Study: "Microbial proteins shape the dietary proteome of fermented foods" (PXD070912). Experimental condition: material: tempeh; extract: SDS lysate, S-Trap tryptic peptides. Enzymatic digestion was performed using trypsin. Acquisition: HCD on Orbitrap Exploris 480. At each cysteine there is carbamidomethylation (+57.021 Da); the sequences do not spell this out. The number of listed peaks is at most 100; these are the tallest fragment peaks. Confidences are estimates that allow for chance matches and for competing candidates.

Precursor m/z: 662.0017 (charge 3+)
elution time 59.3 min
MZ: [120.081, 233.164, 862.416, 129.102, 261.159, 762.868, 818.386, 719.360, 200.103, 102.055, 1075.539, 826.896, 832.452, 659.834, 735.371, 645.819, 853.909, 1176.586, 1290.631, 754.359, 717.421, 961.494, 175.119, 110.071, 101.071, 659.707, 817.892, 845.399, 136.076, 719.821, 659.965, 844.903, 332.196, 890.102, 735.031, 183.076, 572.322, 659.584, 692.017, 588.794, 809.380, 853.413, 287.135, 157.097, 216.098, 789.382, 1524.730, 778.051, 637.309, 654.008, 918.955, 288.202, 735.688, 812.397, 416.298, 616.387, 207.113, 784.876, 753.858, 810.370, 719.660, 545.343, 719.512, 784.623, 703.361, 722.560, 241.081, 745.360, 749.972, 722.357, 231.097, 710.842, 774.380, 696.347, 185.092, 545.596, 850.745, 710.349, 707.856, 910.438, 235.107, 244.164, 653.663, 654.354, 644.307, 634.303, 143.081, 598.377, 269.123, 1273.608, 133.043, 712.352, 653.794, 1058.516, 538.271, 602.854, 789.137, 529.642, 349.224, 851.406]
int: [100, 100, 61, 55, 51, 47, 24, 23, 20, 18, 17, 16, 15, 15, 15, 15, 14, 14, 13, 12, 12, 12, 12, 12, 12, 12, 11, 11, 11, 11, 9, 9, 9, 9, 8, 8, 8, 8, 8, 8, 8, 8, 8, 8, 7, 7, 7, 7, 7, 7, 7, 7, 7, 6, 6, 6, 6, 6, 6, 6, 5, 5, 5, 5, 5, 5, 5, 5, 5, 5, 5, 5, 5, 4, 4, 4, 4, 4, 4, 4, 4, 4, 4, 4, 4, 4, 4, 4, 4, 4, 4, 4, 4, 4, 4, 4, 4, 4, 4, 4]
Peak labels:
- 101.071: imm Q
- 102.055: imm E
- 120.081: imm F
- 175.119: y1
- 200.103: int. AQ
- 207.113: int. SF-28
- 216.098: int. QS
- 233.164: a2
- 235.107: int. SF
- 261.159: b2
- 269.123: int. AQS-18
- 287.135: int. AQS
- 288.202: y2
- 332.196: b3
- 416.298: y3
- 538.271: y9^2
- 545.343: y4
- 588.794: y10^2
- 637.309: y11-17^2
- 645.819: y11^2
- 710.349: y12-18^2
- 710.842: y12-17^2
- 717.421: y6
- 719.360: y12^2
- 753.858: y13-18^2
- 754.359: y13-17^2
- 762.868: y13^2
- 817.892: y14-18^2
- 818.386: y14-17^2
- 826.896: y14^2
- 832.452: y7
- 853.413: y15-18^2
- 853.909: y15-17^2
- 862.416: y15^2
- 910.438: y16-17^2
- 918.955: y16^2
- 961.494: y8
- 1058.516: y9-17
- 1075.539: y9
- 1176.586: y10
- 1273.608: y11-17
- 1290.631: y11
- 1524.730: y13
Candidate: FLAQSFNTNEDTAEKLR [probable, 90%]
PTMs: none; Chemical formula: C86H134N24O30; Monoisotopic mass: 1982.9698 Da; Precursor error: +6.8 ppm; Matched intensity: 64%; Specificity: one end was not made by the enzyme; Order taken from the database: T12-A13